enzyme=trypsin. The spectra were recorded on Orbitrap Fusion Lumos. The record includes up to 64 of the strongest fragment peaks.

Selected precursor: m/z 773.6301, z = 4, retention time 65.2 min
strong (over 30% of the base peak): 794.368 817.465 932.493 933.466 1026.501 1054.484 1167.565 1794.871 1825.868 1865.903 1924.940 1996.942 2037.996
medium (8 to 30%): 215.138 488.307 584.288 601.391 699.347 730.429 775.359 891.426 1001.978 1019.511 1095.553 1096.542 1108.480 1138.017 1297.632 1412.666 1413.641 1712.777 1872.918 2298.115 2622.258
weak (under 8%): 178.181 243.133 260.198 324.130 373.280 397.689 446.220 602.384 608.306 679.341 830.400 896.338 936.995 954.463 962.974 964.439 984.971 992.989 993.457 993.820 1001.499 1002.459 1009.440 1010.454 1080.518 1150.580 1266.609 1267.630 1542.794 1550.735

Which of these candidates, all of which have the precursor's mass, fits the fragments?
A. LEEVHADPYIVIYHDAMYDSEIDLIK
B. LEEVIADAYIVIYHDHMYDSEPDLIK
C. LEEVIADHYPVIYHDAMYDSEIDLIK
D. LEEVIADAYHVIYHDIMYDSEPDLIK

Answer: A (LEEVHADPYIVIYHDAMYDSEIDLIK).

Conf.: 99%
Peak annotations: a2 215.138, b2 243.133, y2 260.198, int(HAD) 324.130, y3 373.280, b7 2+ 397.689, b8 2+ 446.220, y4 488.307, b10 2+ 584.288, y5 601.391, b5 608.306, b6 679.341, y6 730.429, y13 2+ 775.359, b7 794.368, y7 817.465, b8 891.426, y8 932.493, b16 2+ 933.466, y16-NH3 2+ 954.463, y16 2+ 962.974, y17 2+ 1019.511, b9 1054.484, b18 2+ 1080.518, y9 1095.553, b19 2+ 1138.017, b10 1167.565, y11 1297.632, y12 1412.666, b13 1542.794, y14 1712.777, b15 1794.871, y15 1825.868, b16 1865.903, y16 1924.940, b17 1996.942, y17 2037.996, y19 2298.115